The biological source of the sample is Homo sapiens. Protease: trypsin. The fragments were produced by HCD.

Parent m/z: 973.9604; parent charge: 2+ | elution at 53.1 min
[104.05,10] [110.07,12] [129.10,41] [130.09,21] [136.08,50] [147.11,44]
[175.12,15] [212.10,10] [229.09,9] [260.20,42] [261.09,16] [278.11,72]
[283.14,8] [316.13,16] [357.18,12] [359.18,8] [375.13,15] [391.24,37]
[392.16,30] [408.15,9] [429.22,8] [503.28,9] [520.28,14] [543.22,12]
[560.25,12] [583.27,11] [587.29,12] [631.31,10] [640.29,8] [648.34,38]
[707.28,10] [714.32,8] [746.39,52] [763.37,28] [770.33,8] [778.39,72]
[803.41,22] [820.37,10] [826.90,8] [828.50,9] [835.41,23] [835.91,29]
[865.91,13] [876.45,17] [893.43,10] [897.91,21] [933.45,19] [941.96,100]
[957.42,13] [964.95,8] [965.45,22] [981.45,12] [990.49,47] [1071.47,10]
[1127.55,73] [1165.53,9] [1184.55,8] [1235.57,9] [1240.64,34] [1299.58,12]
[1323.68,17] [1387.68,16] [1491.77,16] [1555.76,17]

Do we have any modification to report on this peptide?
Modified: yes (oxidation on M6).

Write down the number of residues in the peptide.
Its length is 16 residues.

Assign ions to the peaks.
147.11 y1, 260.20 y2, 391.24 y3, 520.28 y4, 648.34 y5, 763.37 y6, 876.45 y7, 990.49 y8, 1127.55 y9, 1240.64 y10, 1387.68 y11, 1555.76 y13, 778.39 y13^2+, 835.41 y14^2+, 278.11 b2, 392.16 b3, 560.25 b5, 707.28 b6, 820.37 b7, 957.42 b8, 1071.47 b9, 1184.55 b10, 1299.58 b11, 714.32 b12^2+, 129.10 y1-18, 130.09 y1-17, 631.31 y5-17, 1323.68 y11-64, 1491.77 y13-64, 746.39 y13-64^2+, 803.41 y14-64^2+, 826.90 y14-17^2+, 261.09 b2-17, 375.13 b3-17, 543.22 b5-17, 893.43 b8-64, 770.33 b13-17^2+, 941.96 precursor-64^2+, 964.95 precursor-18^2+, 965.45 precursor-17^2+, 212.10 int. NP, 229.09 int. NN, 283.14 int. NPA, 316.13 int. PAM[+15.9949], 357.18 int. IDQ, 429.22 int. PAM[+15.9949]L, 104.05 immonium M, 110.07 immonium H, 136.08 immonium Y, 835.91 y14^2+ 13C

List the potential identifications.
YNNPAM[+15.9949]LHNIDQEMLK (high, 99%)